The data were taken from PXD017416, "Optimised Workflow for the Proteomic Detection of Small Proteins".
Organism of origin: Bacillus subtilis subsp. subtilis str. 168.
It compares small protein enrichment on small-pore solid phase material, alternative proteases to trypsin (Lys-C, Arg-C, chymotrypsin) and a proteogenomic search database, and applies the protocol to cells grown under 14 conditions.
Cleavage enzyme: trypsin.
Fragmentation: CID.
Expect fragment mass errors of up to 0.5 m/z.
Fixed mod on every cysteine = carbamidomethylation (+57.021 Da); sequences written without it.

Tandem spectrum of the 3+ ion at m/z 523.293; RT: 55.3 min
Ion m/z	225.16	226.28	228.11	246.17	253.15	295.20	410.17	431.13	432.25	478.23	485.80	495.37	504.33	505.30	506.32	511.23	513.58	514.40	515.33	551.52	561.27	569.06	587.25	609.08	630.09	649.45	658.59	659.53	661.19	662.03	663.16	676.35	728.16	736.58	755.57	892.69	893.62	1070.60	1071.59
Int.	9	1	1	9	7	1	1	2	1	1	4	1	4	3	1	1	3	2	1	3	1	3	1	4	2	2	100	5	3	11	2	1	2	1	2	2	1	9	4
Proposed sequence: (+26.02)-IIVDRLGVDEADVK (moderate, 80%)
Peak labels: 225.16 is a2; 246.17 is y2; 253.15 is b2; 504.33 is b9++; 551.52 is y10++; 569.06 is b10++; 609.08 is y11++; 658.59 is y12++; 662.03 is b12++